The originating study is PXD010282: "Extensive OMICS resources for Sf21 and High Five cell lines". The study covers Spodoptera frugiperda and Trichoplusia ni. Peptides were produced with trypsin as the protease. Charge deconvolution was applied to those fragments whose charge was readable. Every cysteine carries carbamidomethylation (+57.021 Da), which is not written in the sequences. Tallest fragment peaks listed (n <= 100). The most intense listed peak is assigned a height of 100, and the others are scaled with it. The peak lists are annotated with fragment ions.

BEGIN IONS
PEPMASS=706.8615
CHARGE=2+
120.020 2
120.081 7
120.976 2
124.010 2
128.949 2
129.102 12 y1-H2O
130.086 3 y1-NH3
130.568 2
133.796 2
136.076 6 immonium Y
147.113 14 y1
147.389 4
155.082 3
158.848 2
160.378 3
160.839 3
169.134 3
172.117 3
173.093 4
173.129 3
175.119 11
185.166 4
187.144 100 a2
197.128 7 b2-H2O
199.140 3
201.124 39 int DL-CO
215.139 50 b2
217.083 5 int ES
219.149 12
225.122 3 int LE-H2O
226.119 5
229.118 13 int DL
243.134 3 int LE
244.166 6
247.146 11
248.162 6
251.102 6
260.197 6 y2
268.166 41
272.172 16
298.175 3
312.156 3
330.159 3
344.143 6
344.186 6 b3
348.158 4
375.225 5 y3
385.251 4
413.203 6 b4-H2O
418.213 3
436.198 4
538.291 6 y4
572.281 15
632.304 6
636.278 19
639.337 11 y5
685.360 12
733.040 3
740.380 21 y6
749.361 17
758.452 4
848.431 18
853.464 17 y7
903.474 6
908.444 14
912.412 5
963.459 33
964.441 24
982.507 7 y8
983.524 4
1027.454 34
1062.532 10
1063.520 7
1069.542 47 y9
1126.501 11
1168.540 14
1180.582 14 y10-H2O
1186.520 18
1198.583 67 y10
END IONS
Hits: {"TLESELTTYDLK": "99%"}
Modifications: none; Calculated mass: 1411.7082 Da; Precursor mass error: +0.1 ppm; Measured neutral mass: 1411.708 Da